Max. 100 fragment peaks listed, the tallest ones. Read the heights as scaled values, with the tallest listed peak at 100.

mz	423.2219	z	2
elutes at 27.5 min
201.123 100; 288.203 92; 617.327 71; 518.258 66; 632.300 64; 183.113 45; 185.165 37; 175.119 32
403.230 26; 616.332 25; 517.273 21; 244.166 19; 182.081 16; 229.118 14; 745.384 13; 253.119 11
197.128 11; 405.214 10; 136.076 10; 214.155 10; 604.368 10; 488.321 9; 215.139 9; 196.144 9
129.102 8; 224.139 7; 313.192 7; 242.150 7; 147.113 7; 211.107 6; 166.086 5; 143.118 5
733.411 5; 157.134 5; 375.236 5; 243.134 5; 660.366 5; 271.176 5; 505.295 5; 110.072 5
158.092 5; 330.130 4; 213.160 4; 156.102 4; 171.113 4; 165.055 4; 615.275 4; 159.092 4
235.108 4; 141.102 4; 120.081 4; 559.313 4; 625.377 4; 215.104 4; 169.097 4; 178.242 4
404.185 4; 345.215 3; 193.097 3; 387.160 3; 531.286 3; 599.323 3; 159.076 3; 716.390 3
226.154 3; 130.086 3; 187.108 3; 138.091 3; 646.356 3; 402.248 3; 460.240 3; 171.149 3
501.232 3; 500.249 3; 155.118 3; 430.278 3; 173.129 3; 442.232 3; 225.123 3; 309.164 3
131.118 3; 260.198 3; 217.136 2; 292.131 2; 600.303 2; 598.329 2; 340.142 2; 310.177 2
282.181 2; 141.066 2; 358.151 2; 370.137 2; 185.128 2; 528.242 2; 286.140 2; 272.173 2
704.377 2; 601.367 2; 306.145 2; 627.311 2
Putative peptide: EVVDDLR
Estimated confidence: almost certain
Next best: none close
Molecular formula: C35H60N10O14
Calculated monoisotopic mass: 844.4290 Da
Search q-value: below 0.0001
Explained peaks:
  158.092 y1-17
  175.119 y1
  187.108 internal VD-28
  201.123 a2
  211.107 b2-18
  215.104 internal VD
  229.118 b2
  271.176 y2-17
  288.203 y2
  309.164 y5(2+)
  310.177 b3-18
  330.130 internal VDD
  403.230 y3
  500.249 y4-18
  501.232 y4-17
  518.258 y4
  600.303 y5-17
  617.327 y5
  716.390 y6

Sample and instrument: Sample species: Moorella thermoacetica ATCC 39073. Conditions of this sample: strain: ATCC 39073. Protease used: trypsin. MS/MS on Orbitrap Fusion Lumos, fragmentation by HCD.